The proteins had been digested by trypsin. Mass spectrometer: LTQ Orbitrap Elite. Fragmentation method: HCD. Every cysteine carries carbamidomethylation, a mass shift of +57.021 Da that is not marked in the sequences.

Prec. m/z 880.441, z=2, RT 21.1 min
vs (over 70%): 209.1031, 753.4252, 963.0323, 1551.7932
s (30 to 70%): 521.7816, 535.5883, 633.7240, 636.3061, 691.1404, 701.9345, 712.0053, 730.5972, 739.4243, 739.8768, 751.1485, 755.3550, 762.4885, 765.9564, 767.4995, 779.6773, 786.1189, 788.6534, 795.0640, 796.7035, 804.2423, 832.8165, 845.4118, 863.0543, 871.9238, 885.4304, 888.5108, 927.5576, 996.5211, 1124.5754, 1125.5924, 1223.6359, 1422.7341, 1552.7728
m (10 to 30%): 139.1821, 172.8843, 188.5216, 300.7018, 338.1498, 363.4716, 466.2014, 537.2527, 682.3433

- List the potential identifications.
  AHEQAVQQLSTYQTR (99%)

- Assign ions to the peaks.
  m/z 755.36: y(6)+
m/z 996.52: y(8)+
m/z 1124.58: y(9)+
m/z 1223.64: y(10)+
m/z 1422.73: y(12)+
m/z 1551.79: y(13)+
m/z 209.10: b(2)+
m/z 338.15: b(3)+
m/z 466.20: b(4)+
m/z 636.31: b(6)+
m/z 871.92: p-NH3++